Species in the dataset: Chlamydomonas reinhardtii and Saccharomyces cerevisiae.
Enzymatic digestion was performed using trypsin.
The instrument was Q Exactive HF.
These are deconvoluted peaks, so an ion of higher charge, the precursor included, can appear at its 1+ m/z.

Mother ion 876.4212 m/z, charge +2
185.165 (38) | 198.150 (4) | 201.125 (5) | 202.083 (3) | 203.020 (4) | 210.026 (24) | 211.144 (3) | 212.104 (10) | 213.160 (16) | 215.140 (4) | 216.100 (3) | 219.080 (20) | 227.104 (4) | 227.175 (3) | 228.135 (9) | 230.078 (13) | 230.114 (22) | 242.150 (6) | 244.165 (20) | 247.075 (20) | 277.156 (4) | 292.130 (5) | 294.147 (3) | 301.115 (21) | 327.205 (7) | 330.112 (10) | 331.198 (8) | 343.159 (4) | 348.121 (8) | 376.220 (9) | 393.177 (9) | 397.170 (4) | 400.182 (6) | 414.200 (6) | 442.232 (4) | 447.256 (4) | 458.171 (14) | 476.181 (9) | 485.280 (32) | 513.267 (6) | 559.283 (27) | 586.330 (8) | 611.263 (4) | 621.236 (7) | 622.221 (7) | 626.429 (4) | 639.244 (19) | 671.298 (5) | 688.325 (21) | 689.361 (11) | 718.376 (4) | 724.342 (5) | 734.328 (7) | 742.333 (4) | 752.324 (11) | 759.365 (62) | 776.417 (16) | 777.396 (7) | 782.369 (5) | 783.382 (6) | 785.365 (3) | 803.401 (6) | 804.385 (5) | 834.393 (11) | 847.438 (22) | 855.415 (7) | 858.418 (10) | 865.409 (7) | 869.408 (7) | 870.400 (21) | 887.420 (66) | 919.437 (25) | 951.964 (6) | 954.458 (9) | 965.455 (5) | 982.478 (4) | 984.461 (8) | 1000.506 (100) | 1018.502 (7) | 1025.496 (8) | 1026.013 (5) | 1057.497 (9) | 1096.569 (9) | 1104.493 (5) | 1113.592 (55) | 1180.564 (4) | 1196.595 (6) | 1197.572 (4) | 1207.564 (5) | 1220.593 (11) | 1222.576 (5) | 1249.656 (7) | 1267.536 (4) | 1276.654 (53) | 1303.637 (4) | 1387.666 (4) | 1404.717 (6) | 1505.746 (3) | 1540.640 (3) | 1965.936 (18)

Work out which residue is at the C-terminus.
That is lysine (K).

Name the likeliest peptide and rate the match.
  DMTQYLLQAENNSPK (0.99)

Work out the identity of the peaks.
mz,ion
202.083,NS internal
212.104,TQ-H2O internal
219.080,a2
227.175,LL internal
230.114,TQ internal
242.150,LQ internal
244.165,y2
247.075,b2
277.156,YL internal
292.130,QY internal
330.112,b3-H2O
331.198,y3
348.121,b3
393.177,TQY internal
442.232,LQAE internal
458.171,b4-H2O
476.181,b4
559.283,y5
621.236,b5-H2O
622.221,b5-NH3
639.244,b5
671.298,y6-NH3
688.325,y6
742.333,y7-NH3
752.324,b6
759.365,y7
865.409,b7
869.408,y8-H2O
870.400,y8-NH3
887.420,y8
1000.506,y9
1096.569,y10-NH3
1113.592,y10
1276.654,y11
1404.717,y12
1505.746,y13

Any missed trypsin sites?
It has none.